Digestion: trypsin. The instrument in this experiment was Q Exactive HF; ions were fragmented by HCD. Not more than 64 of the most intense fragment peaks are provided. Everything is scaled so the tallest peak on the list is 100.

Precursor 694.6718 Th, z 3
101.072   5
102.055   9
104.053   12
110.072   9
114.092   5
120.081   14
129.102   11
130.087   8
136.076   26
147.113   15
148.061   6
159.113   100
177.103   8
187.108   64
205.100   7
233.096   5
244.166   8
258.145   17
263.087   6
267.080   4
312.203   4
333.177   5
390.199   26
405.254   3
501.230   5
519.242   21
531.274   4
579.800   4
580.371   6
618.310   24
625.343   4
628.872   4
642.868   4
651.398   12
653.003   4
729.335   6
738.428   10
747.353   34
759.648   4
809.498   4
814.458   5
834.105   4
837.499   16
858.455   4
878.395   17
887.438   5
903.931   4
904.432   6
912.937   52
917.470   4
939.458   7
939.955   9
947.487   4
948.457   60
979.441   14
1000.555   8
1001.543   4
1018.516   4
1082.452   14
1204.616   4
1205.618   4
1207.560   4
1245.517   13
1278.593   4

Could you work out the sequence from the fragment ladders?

Precursor: m/z 694.6718; charge: 3+; neutral mass: 2080.994 Da.

Series: y; read from: C-terminus; start: water plus a proton (19.018):
y1 147.113: +128.095 = K
y 333.177: +186.064 = a gap that could be W, or A + D, or E + G
y 390.199: +57.022 = G
y 519.242: +129.043 = E
y 618.310: +99.068 = V
y 747.353: +129.043 = E
y 878.395: +131.042 = M
y 979.441: +101.046 = T
y 1082.452: +103.011 = C
y 1245.517: +163.065 = Y
Last y ion to whole peptide (MH+): 836.48 = a gap that this step does not resolve

Starting from a proton (1.007), the b series reads from the N-terminus:
b2 187.108: +186.101 = a gap that could be S + V
b3 258.145: +71.037 = A
b 625.343: +367.198 = a gap that this step does not resolve
b 738.428: +113.085 = L/I
b 837.499: +99.071 = V
b 1000.555: +163.056 = Y
b 1204.616: +204.061 = a gap that could be C + T, or G + M(+15.99)

So far the sequence reads (186.101 Da)A(367.198 Da)LVYCTMEVEG(186.064 Da)K, with masses in place of the unread parts. Read L as L or I.

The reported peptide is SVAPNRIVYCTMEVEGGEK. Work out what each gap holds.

186.101 = SV (calculated 186.100)
367.198 = PNR (calculated 367.197)
186.064 = GE (calculated 186.064)
The whole peptide comes to 2080.992 Da, against 2080.994 measured.

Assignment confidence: firm
Matched peaks:
| m/z | ion |
|---|---|
| 147.11 | y1 |
| 333.18 | y3 |
| 390.20 | y4 |
| 519.24 | y5 |
| 618.31 | y6 |
| 747.35 | y7 |
| 878.40 | y8 |
| 979.44 | y9 |
| 1082.45 | y10 |
| 1245.52 | y11 |
| 729.34 | y13++ |
| 912.94 | y16++ |
| 948.46 | y17++ |
| 187.11 | b2 |
| 258.15 | b3 |
| 625.34 | b6 |
| 738.43 | b7 |
| 837.50 | b8 |
| 1000.56 | b9 |
| 1204.62 | b11 |
| 903.93 | b17++ |
| 129.10 | y1-H2O |
| 130.09 | y1-NH3 |
| 501.23 | y5-H2O |
| 939.46 | y17-H2O++ |
| 159.11 | a2 |
| 809.50 | a8 |
| 205.10 | internal TM-CO |
| 233.10 | internal TM |
| 267.08 | internal YC |
| 102.06 | imm E |
| 104.05 | imm M |
| 136.08 | imm Y |
| 904.43 | b17++ 13C |
| 939.96 | y17-H2O++ 13C |
| 1205.62 | b11 13C |